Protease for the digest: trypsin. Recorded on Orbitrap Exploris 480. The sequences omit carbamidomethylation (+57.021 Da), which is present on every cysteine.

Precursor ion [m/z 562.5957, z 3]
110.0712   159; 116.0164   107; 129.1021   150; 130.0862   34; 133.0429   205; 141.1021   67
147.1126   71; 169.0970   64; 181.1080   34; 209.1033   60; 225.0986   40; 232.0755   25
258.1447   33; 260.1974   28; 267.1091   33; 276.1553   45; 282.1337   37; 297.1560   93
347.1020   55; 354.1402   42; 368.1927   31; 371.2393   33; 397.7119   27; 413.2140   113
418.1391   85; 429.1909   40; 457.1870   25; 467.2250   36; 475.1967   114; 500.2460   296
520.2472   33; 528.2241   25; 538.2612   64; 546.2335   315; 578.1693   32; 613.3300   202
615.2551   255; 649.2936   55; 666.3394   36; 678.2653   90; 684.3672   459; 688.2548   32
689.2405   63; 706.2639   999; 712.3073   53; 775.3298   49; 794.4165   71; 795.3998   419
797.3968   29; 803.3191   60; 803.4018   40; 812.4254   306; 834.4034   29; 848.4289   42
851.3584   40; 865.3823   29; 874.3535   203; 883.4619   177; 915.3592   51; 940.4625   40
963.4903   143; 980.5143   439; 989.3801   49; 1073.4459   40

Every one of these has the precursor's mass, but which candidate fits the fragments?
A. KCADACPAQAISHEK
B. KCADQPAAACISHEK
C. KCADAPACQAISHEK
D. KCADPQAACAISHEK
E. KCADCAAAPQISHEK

Result: A, KCADACPAQAISHEK. Matched b and y ions: 15 for A, 7 for B, 11 for C, 8 for D and 9 for E.

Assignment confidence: high
Identified fragments:
| m/z | ion |
|---|---|
| 706.26 | b6 |
| 684.37 | y6 |
| 980.51 | y9 |
| 795.40 | y7-NH3 |
| 546.23 | b5 |
| 812.43 | y7 |
| 500.25 | y4 |
| 133.04 | immonium C(cam) |
| 874.35 | b8 |
| 613.33 | y5 |
| 883.46 | y8 |
| 110.07 | immonium H |
| 129.10 | y1-H2O |
| 963.49 | y9-NH3 |
| 475.20 | b4 |
| 413.21 | y3 |
| 297.16 | int(PAQ) |
| 678.27 | a6 |
| 418.14 | int(CADA) |
| 794.42 | y7-H2O |
| 147.11 | y1 |
| 141.10 | int(PA-CO) |
| 169.10 | int(PA) |
| 689.24 | b6-NH3 |
| 803.32 | b7 |
| 347.10 | int(CAD) |
| 276.16 | y2 |
| 354.14 | int(SHE) |
| 225.10 | int(SH) |
| 1073.45 | b10 |
| 467.23 | int(ISHE) |
| 130.09 | y1-NH3 |
| 258.14 | y2-H2O |
| 267.11 | int(HE) |
| 688.25 | b6-H2O |
| 368.19 | int(PAQA) |
| 397.71 | y7-H2O(2+) |
| 457.19 | b4-H2O |
| 528.22 | b5-H2O |
| 232.08 | int(CA) |